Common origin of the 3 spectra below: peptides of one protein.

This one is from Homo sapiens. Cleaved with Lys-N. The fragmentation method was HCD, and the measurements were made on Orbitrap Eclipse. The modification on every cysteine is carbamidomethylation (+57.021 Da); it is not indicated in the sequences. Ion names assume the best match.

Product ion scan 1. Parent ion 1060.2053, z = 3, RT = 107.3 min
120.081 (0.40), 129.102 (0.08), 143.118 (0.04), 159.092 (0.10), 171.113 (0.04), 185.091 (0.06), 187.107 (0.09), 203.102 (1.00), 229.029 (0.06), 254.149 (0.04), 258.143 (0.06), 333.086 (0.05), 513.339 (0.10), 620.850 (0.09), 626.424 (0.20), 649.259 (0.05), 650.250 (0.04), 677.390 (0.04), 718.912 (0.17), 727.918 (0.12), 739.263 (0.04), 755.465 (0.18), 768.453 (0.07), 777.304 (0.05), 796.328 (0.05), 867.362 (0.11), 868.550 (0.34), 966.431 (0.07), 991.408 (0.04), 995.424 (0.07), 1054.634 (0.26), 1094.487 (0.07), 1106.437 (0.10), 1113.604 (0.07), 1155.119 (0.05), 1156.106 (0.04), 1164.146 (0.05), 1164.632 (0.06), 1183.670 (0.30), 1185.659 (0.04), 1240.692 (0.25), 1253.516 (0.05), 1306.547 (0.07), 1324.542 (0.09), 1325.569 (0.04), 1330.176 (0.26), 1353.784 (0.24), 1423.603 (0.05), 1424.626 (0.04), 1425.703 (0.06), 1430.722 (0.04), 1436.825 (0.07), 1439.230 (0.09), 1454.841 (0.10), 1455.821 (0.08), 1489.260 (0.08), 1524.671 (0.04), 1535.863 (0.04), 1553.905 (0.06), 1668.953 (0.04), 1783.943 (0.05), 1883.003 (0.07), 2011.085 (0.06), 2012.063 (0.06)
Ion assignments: 203.102: y2 +SP, 513.339: b5, 626.424: b6 +I, 755.465: b7 +E, 868.550: b8 +L, 1054.634: b9 +W, 1183.670: b10 +E, 1240.692: b11 +G, 620.850: b11^2+, 1353.784: b12 +L, 677.390: b12^2+, 1454.841: b13 +T, 727.918: b13^2+, 1553.905: b14 +V, 1668.953: b15 +D, 1783.943: b16 +D, 1883.003: b17 +V, 2011.085: b18 +Q, 1113.604: b20^2+ +KS, 1164.146: b21^2+ +T, 1330.176: b24^2+ +GCD, 1439.230: b26^2+ +FA, 185.091: y2-18, 1436.825: b13-18, 718.912: b13-18^2+, 1535.863: b14-18, 768.453: b14-18^2+, 1155.119: b21-18^2+, 1430.722: b26-17^2+, 143.118: internal GL-28, 171.113: internal GL, 187.107: internal VS, 258.143: internal AVS, 333.086: internal GCD, 120.081: F immonium, 159.092: W immonium
Call: KGLTLIELWEGLTVDDVQKSTGCDFAVSP (0.99)

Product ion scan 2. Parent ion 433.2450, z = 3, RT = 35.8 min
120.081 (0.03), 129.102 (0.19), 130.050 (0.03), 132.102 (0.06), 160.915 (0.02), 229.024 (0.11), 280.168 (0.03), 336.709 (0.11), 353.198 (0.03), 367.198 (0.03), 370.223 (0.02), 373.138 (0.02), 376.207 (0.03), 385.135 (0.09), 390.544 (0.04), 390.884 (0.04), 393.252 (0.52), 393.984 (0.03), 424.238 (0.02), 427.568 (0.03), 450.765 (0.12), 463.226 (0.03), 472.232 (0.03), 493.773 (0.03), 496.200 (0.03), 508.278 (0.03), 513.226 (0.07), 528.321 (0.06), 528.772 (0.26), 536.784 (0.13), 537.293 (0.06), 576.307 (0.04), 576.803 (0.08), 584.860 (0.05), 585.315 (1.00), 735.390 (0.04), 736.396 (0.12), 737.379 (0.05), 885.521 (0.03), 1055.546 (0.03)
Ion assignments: 132.102: y1 +I, 393.252: y6^2+, 450.765: y7^2+ +D, 508.278: y8^2+ +D, 536.784: y9^2+ +G, 585.315: y10^2+ +P, 390.544: y10^3+, 513.226: b5, 1055.546: y9-17, 576.307: y10-18^2+, 576.803: y10-17^2+, 496.200: b5-17, 427.568: p-17^3+, 385.135: internal PGDD
Call: KPGDDVRERII (0.99)

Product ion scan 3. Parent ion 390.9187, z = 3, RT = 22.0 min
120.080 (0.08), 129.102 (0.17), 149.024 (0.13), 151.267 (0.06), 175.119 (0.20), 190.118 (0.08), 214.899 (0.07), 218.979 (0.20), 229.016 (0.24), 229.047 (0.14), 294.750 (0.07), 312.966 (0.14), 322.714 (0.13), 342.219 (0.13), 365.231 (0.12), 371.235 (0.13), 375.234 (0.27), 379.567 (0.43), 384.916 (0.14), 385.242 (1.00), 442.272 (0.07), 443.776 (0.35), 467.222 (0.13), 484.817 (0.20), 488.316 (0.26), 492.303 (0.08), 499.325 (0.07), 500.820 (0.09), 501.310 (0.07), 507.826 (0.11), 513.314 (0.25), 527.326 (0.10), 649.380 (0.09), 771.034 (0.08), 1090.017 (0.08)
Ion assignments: 175.119: y1 +R, 375.234: y3 +SI, 488.316: y4 +L, 322.714: y5^2+ +R, 443.776: y7^2+ +IE, 527.326: b4, 342.219: b5^2+ +R, 442.272: b7^2+ +LS, 513.314: y8-17^2+, 384.916: p-18^3+, 385.242: p-17^3+
Call: KRIERLSIR (0.99)

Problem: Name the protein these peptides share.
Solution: Succinyl-CoA:3-ketoacid coenzyme A transferase 1, mitochondrial (OXCT1, P55809).

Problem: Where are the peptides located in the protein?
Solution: KRIERLSIR (277-285), KPGDDVRERII (296-306), KGLTLIELWEGLTVDDVQKSTGCDFAVSP (482-510).

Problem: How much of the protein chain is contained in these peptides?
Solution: 49 of 520 residues covered (9%).